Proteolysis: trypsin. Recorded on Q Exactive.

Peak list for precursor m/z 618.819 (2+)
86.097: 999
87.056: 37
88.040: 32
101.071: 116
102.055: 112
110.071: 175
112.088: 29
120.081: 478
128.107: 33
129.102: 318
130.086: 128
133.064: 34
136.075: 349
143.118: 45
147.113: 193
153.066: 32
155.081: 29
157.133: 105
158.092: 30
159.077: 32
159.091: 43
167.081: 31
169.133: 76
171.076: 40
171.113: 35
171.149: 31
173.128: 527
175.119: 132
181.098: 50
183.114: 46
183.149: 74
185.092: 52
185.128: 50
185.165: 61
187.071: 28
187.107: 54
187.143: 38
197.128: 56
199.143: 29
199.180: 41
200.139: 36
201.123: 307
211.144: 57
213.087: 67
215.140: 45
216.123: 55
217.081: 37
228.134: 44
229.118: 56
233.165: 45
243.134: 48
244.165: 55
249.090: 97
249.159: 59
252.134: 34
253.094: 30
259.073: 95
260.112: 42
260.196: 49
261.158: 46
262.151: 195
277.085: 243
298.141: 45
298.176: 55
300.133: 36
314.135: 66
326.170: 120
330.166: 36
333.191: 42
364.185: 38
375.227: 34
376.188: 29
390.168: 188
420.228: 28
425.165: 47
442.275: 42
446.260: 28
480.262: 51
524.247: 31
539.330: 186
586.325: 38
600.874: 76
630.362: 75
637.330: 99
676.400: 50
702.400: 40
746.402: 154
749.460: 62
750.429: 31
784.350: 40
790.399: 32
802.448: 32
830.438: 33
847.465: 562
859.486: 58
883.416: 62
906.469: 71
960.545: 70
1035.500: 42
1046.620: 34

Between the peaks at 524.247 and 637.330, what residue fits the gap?
That is a gap of 113.083, so it matches leucine or isoleucine (L/I) (residue mass 113.084).

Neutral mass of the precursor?
1235.623 Da, found by subtracting 1.00728 from the m/z and multiplying the difference by 2.

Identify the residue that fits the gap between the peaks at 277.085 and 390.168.
The observed gap, 113.083, agrees with the residue mass of leucine or isoleucine (L/I), 113.084.

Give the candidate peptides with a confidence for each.
M[+15.9949]ELPILFDSR (99%)

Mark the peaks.
86.097 [Imm-L/I]; 847.465 [y_7]; 120.081 [Imm-F]; 277.085 [b_2]; 262.151 [y_2]; 390.168 [b_3]; 175.119 [y_1]; 326.170 [b_3-CH4SO]; 102.055 [Imm-E]; 637.330 [y_5]; 249.090 [a_2]; 259.073 [b_2-H2O]; 960.545 [y_8]; 213.087 [b_2-CH4SO]; 586.325 [int PILFD]; 830.438 [y_7-NH3]; 88.040 [Imm-D]; 524.247 [y_4]; 158.092 [y_1-NH3]; 112.088 [Imm-R-NH3]; 376.188 [int LFD]

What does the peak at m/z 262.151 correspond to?
m/z 262.151 is assigned as y_2, that is, the last 2 residues (SR), charge 1+.

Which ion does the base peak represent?
At m/z 86.097 the ion is Imm-L/I, which denotes the immonium ion of leucine or isoleucine.

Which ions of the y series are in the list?
y1, y2, y4, y5, y7 and y8.